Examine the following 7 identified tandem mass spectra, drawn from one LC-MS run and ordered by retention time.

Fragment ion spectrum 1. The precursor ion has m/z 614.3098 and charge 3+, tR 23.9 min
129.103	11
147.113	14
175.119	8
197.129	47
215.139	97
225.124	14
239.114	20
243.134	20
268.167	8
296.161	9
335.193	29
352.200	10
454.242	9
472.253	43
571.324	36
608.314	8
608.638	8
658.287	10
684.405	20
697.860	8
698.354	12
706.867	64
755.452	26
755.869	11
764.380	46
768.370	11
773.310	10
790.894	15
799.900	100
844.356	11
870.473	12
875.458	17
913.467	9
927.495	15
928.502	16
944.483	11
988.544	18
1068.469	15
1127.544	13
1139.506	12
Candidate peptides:
  ELADSRNQGDALVHSTK	very strong
Modifications: none | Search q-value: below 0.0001
Ions assigned:
m/z 129.103: y1-H2O
m/z 147.113: y1
m/z 215.139: a2
m/z 225.124: b2-H2O
m/z 243.134: b2
m/z 296.161: b3-H2O
m/z 335.193: y3
m/z 454.242: y4-H2O
m/z 472.253: y4
m/z 571.324: y5
m/z 608.314: prec-H2O+++
m/z 608.638: prec-NH3+++
m/z 684.405: y6
m/z 697.860: y13-H2O++
m/z 698.354: y13-NH3++
m/z 706.867: y13++
m/z 755.869: y14-NH3++
m/z 764.380: y14++
m/z 768.370: b7-H2O
m/z 790.894: y15-H2O++
m/z 799.900: y15++
m/z 870.473: y8
m/z 927.495: y9
m/z 928.502: y9 iso1
m/z 1068.469: b10-H2O
m/z 1139.506: b11-H2O

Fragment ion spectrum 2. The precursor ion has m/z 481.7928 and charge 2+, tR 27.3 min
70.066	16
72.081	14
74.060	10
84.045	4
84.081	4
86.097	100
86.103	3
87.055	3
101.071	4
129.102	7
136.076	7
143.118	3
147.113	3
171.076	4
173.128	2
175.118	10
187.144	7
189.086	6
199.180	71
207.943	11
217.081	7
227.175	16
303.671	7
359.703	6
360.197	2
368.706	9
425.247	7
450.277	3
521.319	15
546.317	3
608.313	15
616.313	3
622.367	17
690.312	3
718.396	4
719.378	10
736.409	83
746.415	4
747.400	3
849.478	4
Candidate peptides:
  LINTAFRK	very strong
Modifications: none | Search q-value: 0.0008
Ions assigned:
m/z 74.060: immonium T
m/z 84.081: immonium K-NH3
m/z 86.097: immonium L/I
m/z 87.055: immonium N
m/z 129.102: y1-H2O
m/z 147.113: y1
m/z 199.180: a2
m/z 227.175: b2
m/z 359.703: y6-H2O++
m/z 360.197: y6-NH3++
m/z 368.706: y6++
m/z 425.247: y7++
m/z 450.277: y3
m/z 521.319: y4
m/z 622.367: y5
m/z 718.396: y6-H2O
m/z 719.378: y6-NH3
m/z 736.409: y6
m/z 849.478: y7

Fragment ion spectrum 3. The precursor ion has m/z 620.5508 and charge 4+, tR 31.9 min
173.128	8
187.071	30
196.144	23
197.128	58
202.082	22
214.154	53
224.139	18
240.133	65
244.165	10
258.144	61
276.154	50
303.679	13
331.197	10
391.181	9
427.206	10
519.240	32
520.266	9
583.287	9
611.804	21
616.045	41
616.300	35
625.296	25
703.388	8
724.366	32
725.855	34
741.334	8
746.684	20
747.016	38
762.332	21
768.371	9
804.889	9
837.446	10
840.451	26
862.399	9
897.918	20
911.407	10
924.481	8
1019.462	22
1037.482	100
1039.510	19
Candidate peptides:
  QIGEEKADGTGVEKPGDYTLDEK	strong
Modifications: none | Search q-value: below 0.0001
Ions assigned:
m/z 187.071: internal GE
m/z 214.154: a2
m/z 224.139: b2-H2O
m/z 258.144: y2-H2O
m/z 276.154: y2
m/z 391.181: y3
m/z 427.206: b8-H2O++
m/z 519.240: y9++
m/z 583.287: y10++
m/z 616.045: prec-H2O++++
m/z 616.300: prec-NH3++++
m/z 725.855: y13++
m/z 746.684: y21+++
m/z 747.016: y21+++ iso1
m/z 768.371: y6
m/z 804.889: y15++
m/z 862.399: y16++
m/z 897.918: y17++
m/z 911.407: b9-NH3
m/z 1019.462: y9-H2O
m/z 1037.482: y9

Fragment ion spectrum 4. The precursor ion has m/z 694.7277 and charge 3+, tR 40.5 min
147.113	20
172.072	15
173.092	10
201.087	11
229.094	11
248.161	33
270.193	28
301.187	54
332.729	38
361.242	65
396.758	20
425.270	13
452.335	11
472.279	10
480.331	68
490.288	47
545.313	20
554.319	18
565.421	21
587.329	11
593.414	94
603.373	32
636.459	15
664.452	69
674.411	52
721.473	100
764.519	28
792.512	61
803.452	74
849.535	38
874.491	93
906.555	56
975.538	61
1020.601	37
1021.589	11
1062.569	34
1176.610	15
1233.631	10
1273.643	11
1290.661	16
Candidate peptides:
  RIPIIAGAGGNSTAEAIELTK	very strong
Modifications: none | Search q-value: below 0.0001
Ions assigned:
m/z 147.113: y1
m/z 172.072: internal GN
m/z 173.092: internal TA
m/z 201.087: internal AE
m/z 229.094: internal GGN
m/z 248.161: y2
m/z 270.193: b2
m/z 332.729: b6++
m/z 361.242: y3
m/z 396.758: b8++
m/z 425.270: b9++
m/z 452.335: a4
m/z 472.279: y4-H2O
m/z 480.331: b4
m/z 490.288: y4
m/z 545.313: b12-H2O++
m/z 554.319: b12++
m/z 565.421: a5
m/z 593.414: b5
m/z 603.373: y5
m/z 636.459: a6
m/z 664.452: b6
m/z 674.411: y6
m/z 721.473: b7
m/z 764.519: a8
m/z 792.512: b8
m/z 803.452: y7
m/z 849.535: b9
m/z 874.491: y8
m/z 906.555: b10
m/z 975.538: y9
m/z 1020.601: b11
m/z 1062.569: y10
m/z 1176.610: y11
m/z 1233.631: y12
m/z 1290.661: y13

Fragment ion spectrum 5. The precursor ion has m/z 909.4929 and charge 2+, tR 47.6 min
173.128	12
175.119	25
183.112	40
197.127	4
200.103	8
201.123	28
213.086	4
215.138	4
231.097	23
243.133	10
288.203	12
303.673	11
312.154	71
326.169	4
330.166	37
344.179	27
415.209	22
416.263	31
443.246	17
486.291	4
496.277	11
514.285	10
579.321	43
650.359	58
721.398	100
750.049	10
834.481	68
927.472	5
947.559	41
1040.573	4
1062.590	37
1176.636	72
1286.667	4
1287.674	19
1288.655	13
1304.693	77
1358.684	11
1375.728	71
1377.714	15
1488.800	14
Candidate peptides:
  VTELAQNDLLAAYQLR	very strong
Modifications: none | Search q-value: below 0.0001
Ions assigned:
m/z 173.128: a2
m/z 175.119: y1
m/z 183.112: b2-H2O
m/z 200.103: internal AQ
m/z 201.123: b2
m/z 213.086: internal TE-H2O
m/z 215.138: internal EL-CO
m/z 231.097: internal TE
m/z 243.133: internal EL
m/z 288.203: y2
m/z 312.154: b3-H2O
m/z 326.169: internal TEL-H2O
m/z 330.166: b3
m/z 344.179: internal TEL
m/z 416.263: y3
m/z 443.246: b4
m/z 486.291: a5
m/z 496.277: b5-H2O
m/z 514.285: b5
m/z 579.321: y4
m/z 650.359: y5
m/z 721.398: y6
m/z 834.481: y7
m/z 947.559: y8
m/z 1062.590: y9
m/z 1176.636: y10
m/z 1286.667: y11-H2O
m/z 1287.674: y11-NH3
m/z 1304.693: y11
m/z 1358.684: y12-NH3
m/z 1375.728: y12
m/z 1488.800: y13

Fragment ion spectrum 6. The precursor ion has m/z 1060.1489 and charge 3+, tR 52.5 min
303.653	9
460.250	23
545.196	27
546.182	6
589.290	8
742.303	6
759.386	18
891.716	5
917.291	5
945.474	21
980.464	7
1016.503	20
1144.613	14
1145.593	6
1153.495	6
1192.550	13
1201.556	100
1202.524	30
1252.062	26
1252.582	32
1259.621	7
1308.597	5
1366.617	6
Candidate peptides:
  EGFNDLTPSEEDEDDLLDKAWGLEPTSR	strong
Modifications: none | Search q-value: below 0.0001
Ions assigned:
m/z 460.250: y4
m/z 545.196: b5-H2O
m/z 546.182: b5-NH3
m/z 589.290: y5
m/z 759.386: y7
m/z 945.474: y8
m/z 980.464: y17++
m/z 1016.503: y9
m/z 1144.613: y10
m/z 1192.550: y21-H2O++
m/z 1201.556: y21++
m/z 1252.062: y22++
m/z 1259.621: y11
m/z 1308.597: y23++

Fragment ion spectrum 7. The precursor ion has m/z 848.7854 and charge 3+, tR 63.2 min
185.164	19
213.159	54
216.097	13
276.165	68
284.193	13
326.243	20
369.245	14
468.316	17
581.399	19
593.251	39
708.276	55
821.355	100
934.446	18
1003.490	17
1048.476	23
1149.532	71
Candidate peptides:
  VLLLAALAEGETTITNLLDSDDTR	strong
Modifications: none | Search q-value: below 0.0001
Ions assigned:
m/z 185.164: a2
m/z 213.159: b2
m/z 216.097: internal TN
m/z 276.165: y2
m/z 326.243: b3
m/z 369.245: internal LLAA
m/z 581.399: b6
m/z 593.251: y5
m/z 708.276: y6
m/z 821.355: y7
m/z 934.446: y8
m/z 1048.476: y9
m/z 1149.532: y10

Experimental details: The sample derives from Burkholderia sp. H5.7(2011). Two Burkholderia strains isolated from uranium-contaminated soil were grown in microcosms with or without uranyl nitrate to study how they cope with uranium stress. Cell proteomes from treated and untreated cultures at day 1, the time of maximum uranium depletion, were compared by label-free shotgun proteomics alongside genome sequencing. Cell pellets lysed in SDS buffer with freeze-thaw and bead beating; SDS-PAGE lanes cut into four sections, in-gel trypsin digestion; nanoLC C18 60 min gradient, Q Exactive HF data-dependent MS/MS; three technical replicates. Experimental condition: strain: SRS-46; genome: SAMN08567954; material: cells; treatment: untreated (no uranium); dose: 0 µM uranium; time: 1 day; medium: 4 M medium with 0.04% yeast extract. The enzyme used for digestion was trypsin.